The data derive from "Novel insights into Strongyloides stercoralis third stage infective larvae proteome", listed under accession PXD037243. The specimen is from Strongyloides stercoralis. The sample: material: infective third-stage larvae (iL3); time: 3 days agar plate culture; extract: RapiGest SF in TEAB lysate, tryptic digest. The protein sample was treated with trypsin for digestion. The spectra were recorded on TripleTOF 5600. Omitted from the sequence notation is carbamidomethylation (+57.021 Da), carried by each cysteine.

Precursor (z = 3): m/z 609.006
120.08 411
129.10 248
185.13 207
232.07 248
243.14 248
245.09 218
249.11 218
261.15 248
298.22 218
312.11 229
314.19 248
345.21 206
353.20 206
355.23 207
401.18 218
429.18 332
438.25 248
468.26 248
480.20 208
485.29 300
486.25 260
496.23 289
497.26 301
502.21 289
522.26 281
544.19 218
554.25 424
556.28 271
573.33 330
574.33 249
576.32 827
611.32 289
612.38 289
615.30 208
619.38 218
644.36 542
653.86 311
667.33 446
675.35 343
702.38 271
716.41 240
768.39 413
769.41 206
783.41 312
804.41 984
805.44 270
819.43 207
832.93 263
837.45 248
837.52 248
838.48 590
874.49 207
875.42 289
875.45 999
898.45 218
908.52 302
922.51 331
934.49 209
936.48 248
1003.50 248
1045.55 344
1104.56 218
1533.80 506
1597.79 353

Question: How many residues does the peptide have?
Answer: A total of 19 residues.

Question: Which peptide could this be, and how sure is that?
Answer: IAIIGSGPAGLACAAQLNK, 99%

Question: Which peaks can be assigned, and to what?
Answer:
- 129.10: y(1)-H2O
- 185.13: b(2)
- 243.14: y(4)-NH3++
- 261.15: y(2)
- 298.22: b(3)
- 486.25: y(9)-NH3++
- 573.33: y(5)
- 612.38: b(7)
- 644.36: y(6)
- 804.41: y(7)
- 875.45: y(8)
- 1045.55: y(10)